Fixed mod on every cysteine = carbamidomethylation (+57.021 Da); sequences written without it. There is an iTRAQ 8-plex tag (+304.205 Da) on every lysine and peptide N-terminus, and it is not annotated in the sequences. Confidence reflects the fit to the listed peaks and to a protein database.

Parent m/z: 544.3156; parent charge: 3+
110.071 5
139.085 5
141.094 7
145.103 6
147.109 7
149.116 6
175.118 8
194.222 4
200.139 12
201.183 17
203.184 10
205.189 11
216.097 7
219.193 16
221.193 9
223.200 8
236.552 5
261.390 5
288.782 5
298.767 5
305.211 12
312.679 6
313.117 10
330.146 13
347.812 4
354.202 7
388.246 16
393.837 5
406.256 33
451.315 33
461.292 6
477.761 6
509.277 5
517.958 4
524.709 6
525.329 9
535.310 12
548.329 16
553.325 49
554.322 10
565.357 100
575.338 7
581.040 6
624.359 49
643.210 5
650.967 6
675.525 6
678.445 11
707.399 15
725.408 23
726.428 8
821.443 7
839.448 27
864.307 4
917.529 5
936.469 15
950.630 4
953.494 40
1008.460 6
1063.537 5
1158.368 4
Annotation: 451.32 (y(1) +K) | 565.36 (y(2) +N) | 678.45 (y(3) +I) | 406.26 (b(1) +T) | 553.33 (b(2) +F) | 624.36 (b(3) +A) | 725.41 (b(4) +T) | 839.45 (b(5) +N) | 953.49 (b(6) +N) | 548.33 (y(2)-17) | 535.31 (b(2)-18) | 707.40 (b(4)-18) | 821.44 (b(5)-18) | 936.47 (b(6)-17) | 525.33 (a(2)) | 216.10 (internal TN) | 305.21 (cleaved tag) | 554.32 (b(2) isotope)
Candidates:
- TFATNNINK	0.99
Mods: only the fixed ones | Molecular formula: C58[13C]14H119N19[15N]2O21 | Calculated monoisotopic mass: 1629.9300 Da | Precursor error: -3.1 ppm | Matched intensity: 61% | Precursor neutral mass: 1629.925 Da | Order taken from the database: none

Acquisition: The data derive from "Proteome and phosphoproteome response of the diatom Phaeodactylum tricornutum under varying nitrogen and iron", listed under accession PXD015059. Sample: Phaeodactylum tricornutum. Experimental condition: material: cells; fraction: fraction 2. Source instrument: LTQ Orbitrap Velos.